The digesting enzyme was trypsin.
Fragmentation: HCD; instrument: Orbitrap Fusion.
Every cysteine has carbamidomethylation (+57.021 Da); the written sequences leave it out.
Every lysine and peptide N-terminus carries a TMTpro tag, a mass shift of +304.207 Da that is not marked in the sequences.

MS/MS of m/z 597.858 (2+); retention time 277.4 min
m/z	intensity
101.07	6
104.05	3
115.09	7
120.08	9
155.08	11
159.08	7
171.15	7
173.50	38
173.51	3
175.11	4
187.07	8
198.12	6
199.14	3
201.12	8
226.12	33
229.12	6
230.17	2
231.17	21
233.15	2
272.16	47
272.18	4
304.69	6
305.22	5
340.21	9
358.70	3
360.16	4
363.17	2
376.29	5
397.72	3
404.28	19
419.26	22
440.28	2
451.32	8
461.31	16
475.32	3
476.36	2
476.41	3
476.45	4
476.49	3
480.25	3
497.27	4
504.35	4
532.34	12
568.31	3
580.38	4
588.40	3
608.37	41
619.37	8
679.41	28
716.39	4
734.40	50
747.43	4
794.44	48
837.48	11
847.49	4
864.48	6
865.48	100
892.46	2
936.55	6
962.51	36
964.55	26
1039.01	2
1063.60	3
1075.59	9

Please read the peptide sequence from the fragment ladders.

Precursor neutral mass is 1193.701 Da (m/z 597.858, charge state 2+).

The b series is read from the N-terminus and starts from a proton (1.007):
b1 404.28: +403.27 = V with the terminal +304.21
b2 461.31: +57.03 = G
b3 608.37: +147.06 = F
b4 679.41: +71.04 = A
b5 794.44: +115.03 = perhaps D
b6 865.48: +71.04 = A
b7 964.55: +99.07 = V
Delta (MH+ - H2O - last b): 212.15 = maybe L/I + V; order not shown

Reading, N- to C-terminus: VGFA{115.03}AV{212.15} (unresolved stretches are given as masses).

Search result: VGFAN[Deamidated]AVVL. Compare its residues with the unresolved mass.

N[Deamidated] weighs 115.027, for the gap of 115.03.
VL weighs 212.152, for the gap of 212.15.
Its calculated mass is 1193.698 Da, and the precursor gives 1193.701.

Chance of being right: 0.99
Fragment annotation: immonium F = 120.08 | int. AN[Deamidated]-CO = 159.08 | int. VV-CO = 171.15 | int. AN[Deamidated] = 187.07 | int. VV = 199.14 | y2 = 231.17 | cleaved tag = 305.22 | a1 = 376.29 | b1 = 404.28 | b2 = 461.31 | a3 = 580.38 | b3 = 608.37 | b4 = 679.41 | b5 = 794.44 | a6 = 837.48 | b6 = 865.48 | a7 = 936.55 | b7 = 964.55